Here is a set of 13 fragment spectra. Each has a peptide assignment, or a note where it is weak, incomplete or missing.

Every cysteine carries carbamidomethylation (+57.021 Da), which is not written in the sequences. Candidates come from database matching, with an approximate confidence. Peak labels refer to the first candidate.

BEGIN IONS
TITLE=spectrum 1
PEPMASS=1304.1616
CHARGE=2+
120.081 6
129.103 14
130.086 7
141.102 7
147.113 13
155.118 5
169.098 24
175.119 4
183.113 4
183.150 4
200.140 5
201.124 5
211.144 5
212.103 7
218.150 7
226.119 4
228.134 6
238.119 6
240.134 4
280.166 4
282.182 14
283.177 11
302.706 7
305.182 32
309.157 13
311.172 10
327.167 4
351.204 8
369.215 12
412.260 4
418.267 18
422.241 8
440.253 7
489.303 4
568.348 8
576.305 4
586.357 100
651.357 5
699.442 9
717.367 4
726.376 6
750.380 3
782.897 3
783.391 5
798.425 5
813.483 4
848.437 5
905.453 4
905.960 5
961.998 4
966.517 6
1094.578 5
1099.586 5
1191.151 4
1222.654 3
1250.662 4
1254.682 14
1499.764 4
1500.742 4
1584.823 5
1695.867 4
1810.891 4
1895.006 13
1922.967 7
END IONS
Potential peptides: no confident match

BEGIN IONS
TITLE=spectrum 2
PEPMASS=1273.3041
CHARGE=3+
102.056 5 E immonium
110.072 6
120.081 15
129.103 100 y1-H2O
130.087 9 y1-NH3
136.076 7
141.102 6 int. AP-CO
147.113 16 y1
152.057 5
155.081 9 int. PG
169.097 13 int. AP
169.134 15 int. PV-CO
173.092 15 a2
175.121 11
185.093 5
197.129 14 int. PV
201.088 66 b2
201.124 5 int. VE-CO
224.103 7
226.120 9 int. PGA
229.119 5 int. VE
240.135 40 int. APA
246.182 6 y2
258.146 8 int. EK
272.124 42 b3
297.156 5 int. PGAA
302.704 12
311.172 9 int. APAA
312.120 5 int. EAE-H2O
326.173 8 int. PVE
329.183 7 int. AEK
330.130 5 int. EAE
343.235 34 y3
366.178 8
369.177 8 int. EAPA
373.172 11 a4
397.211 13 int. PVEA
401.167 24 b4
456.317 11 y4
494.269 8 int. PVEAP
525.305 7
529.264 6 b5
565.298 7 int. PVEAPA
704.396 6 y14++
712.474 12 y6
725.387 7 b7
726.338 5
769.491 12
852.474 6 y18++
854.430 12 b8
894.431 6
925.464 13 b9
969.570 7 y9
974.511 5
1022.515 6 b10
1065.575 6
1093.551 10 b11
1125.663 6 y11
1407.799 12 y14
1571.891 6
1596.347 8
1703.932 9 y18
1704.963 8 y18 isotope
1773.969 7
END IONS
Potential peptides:
- AEAEKPVEAPAPAAEEEVKS[Phospho]PGAAPANGVAADQKLPVK selected as M+1	high, 95%
Bond coverage: 18 of 37
Residues the ladder does not order: A1-E2, P6-V7, P12-S20, P21-A24, P25-N27, G28-V29, A30-D32, Q33-K34

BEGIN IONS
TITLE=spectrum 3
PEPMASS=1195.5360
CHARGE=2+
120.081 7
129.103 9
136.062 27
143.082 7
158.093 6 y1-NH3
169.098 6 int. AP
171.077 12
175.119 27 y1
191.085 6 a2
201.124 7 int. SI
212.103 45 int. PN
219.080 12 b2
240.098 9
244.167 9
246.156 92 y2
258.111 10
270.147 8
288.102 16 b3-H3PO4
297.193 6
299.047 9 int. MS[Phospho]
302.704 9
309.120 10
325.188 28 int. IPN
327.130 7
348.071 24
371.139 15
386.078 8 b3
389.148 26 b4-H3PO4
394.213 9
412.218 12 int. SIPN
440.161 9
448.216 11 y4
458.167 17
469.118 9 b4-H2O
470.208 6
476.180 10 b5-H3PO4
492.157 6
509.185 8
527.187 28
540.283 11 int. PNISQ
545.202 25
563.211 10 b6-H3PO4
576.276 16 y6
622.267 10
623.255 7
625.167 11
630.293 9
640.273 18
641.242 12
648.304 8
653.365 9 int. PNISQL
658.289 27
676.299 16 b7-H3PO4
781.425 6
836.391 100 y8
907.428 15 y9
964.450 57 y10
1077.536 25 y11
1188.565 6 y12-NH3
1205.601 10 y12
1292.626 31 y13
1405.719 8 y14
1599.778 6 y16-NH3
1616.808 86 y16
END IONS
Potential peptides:
- SMS[Phospho]TSSIPNISQLGAPYGASDAR	moderate, 75%
- S[Phospho]MSTSSIPNISQLGAPYGASDAR	very low, 15%
Too few site-determining ions to place the modification firmly.

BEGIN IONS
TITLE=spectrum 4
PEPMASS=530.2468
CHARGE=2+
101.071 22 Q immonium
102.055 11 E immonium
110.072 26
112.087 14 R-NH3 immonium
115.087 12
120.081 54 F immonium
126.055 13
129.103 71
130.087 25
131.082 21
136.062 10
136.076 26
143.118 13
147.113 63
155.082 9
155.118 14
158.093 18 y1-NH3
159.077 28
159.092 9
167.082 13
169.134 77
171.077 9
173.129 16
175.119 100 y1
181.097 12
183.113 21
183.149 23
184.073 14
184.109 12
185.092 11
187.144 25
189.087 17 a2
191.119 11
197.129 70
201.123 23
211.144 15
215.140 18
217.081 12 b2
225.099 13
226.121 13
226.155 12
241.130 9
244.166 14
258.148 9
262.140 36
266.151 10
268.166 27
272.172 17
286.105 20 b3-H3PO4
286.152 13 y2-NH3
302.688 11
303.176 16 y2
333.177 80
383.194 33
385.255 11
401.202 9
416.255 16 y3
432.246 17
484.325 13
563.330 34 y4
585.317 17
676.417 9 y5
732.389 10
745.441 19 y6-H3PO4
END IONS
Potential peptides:
- SES[Phospho]LFLQR	very high, 98%
Bond coverage: 6 of 7
Residues the ladder does not order: S1-E2

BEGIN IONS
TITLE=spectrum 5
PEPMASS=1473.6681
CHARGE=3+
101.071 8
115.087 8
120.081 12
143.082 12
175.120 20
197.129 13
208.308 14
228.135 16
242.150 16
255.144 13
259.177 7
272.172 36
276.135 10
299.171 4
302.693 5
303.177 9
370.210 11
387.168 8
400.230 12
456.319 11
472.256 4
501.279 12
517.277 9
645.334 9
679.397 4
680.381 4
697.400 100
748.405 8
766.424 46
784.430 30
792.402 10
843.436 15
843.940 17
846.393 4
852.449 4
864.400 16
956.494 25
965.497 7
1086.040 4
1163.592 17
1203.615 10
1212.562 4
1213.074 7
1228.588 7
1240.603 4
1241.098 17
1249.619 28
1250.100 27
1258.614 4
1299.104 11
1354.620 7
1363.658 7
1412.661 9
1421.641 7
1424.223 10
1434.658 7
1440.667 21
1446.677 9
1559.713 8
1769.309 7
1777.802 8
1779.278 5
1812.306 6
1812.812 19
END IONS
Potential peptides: not identified

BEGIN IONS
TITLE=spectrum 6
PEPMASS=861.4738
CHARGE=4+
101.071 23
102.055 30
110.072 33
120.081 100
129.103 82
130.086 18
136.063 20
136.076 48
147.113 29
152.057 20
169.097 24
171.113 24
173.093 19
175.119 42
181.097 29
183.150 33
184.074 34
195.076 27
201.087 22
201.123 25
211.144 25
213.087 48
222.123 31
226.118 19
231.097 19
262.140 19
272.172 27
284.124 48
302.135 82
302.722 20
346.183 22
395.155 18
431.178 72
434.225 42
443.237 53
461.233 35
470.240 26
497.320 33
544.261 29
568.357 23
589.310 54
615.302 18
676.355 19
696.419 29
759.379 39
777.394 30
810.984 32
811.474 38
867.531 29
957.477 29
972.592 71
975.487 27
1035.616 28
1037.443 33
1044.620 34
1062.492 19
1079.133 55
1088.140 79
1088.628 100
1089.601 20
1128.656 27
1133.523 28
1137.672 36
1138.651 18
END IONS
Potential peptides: not identified

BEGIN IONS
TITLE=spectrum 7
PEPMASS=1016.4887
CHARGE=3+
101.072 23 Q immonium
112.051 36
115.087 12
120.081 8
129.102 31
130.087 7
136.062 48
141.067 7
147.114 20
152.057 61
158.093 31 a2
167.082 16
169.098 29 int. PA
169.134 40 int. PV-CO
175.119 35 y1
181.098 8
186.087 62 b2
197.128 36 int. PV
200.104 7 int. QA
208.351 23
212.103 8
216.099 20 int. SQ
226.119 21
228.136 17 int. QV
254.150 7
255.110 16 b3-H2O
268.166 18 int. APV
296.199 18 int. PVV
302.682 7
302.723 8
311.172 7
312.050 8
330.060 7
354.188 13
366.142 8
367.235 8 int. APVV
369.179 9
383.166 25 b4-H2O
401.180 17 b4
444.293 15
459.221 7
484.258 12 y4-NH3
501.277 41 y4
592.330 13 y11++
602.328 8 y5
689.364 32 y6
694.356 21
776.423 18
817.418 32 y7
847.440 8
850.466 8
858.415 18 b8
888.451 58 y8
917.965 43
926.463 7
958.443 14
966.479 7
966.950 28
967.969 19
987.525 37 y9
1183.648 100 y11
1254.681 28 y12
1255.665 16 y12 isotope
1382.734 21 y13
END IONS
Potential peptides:
- NASQVSDRPAS[Phospho]STGQVQAPVVAQSTPTQR	very low, 35%
- NASQVSDRPASS[Phospho]TGQVQAPVVAQSTPTQR	very low, 30%
- NASQVSDRPASST[Phospho]GQVQAPVVAQSTPTQR	very low, 20%
Too few site-determining ions to place the modification firmly.

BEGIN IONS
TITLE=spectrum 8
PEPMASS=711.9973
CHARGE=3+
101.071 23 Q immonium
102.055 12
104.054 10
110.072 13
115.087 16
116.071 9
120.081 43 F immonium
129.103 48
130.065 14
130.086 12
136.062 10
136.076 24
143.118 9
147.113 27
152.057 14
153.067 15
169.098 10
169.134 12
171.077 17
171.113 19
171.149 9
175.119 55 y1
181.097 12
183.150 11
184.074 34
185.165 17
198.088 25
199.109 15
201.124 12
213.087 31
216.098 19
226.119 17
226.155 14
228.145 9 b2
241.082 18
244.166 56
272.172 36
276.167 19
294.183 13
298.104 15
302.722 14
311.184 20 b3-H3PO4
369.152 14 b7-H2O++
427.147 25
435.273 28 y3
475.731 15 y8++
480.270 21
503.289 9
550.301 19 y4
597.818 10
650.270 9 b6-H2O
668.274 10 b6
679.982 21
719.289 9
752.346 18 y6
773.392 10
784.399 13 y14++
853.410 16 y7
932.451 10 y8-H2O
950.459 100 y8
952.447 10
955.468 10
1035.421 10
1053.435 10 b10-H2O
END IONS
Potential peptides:
- RAT[Phospho]GTTSQSTLPTSDDLFR	moderate, 65%
- RATGT[Phospho]TSQSTLPTSDDLFR	very low, 15%
- RATGTT[Phospho]SQSTLPTSDDLFR	very low, 10%
Too few site-determining ions to place the modification firmly.

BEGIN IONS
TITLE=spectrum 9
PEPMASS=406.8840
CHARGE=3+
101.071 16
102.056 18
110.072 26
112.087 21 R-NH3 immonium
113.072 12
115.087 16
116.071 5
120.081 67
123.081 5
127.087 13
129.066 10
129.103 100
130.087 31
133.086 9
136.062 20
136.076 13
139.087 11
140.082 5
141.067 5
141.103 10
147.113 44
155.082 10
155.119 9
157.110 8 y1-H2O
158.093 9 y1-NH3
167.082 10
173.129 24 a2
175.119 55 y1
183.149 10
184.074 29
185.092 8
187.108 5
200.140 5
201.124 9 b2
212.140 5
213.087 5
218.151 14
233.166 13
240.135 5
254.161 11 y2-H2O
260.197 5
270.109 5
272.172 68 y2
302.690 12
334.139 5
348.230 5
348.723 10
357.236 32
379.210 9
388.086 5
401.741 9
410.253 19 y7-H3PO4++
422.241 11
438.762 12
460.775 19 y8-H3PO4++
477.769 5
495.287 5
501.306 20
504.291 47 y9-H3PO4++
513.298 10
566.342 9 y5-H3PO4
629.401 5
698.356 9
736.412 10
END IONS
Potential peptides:
- LSTPRPKS[Phospho]PR	very high, 98%
Bond coverage: 3 of 9
Residues the ladder does not order: L1-S2, T3-S8

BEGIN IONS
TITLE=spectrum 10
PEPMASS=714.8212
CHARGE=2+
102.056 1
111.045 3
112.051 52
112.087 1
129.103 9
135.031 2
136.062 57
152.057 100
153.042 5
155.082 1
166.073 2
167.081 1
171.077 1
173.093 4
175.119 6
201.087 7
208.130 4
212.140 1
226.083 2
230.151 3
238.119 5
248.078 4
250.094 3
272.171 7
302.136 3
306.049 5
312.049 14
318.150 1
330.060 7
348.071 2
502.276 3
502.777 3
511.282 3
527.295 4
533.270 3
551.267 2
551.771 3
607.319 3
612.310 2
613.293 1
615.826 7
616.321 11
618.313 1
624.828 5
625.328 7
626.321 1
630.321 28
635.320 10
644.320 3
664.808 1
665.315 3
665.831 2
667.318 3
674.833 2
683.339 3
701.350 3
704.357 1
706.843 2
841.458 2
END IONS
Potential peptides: no peptide assigned

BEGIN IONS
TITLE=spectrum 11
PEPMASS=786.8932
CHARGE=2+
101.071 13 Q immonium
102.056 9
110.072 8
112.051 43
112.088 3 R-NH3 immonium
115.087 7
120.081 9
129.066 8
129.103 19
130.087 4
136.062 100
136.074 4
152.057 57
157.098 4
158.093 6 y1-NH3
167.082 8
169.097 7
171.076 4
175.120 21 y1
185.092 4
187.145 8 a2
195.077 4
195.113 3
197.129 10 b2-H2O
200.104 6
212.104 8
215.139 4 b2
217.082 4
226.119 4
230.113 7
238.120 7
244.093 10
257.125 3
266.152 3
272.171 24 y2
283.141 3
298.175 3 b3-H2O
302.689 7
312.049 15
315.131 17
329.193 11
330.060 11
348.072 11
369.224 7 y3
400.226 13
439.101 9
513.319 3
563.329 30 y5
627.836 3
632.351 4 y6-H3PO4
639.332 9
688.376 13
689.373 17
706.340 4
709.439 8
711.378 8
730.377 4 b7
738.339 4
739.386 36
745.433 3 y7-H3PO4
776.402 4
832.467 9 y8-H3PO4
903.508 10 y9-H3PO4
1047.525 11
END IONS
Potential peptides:
- ITTQQASIS[Phospho]PPPPR	high, 95%
- ITTQQAS[Phospho]ISPPPPR	very low, 5%
Too few site-determining ions to place the modification firmly.
Bond coverage: 6 of 13
Residues the ladder does not order: I1-T2, T3-S7, I8-S9

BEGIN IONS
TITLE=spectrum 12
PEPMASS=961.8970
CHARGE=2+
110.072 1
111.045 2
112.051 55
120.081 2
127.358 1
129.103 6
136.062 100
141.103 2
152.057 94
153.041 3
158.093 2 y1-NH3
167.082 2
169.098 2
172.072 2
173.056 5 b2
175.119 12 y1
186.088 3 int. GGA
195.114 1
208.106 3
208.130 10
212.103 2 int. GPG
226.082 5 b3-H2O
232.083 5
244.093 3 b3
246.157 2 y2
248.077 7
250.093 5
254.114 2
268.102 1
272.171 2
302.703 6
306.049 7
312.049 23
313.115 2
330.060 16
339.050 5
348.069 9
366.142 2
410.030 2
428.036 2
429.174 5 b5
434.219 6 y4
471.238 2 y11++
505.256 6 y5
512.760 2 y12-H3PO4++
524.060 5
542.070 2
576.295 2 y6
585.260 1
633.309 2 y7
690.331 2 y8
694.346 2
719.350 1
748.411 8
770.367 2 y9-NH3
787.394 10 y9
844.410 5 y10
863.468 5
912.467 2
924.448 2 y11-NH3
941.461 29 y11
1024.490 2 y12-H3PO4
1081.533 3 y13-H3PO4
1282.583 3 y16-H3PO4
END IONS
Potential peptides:
- DGANANGGSGT[Phospho]PGPGGAAGMAR	high, 90%
- DGANANGGS[Phospho]GTPGPGGAAGMAR	very low, 5%
Too few site-determining ions to place the modification firmly.
Bond coverage: 13 of 21
Residues the ladder does not order: D1-G2, N4-A5, N6-T11, G19-M20

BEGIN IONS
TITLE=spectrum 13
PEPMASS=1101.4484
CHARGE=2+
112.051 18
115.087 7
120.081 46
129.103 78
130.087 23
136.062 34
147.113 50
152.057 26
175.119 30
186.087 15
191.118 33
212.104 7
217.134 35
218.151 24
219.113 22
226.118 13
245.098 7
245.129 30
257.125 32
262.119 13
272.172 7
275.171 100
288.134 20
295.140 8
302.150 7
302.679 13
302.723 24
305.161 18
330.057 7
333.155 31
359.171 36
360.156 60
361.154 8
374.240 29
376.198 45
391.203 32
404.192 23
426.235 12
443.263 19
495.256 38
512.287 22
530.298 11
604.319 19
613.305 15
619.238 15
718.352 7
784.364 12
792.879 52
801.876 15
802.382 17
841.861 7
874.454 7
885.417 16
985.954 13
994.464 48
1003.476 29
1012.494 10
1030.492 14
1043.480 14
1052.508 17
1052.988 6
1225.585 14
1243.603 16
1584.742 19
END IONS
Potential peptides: unidentified

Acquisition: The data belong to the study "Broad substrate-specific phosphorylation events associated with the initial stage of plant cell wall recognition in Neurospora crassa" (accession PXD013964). Species sampled: Neurospora crassa. The mass spectrometer was Q Exactive.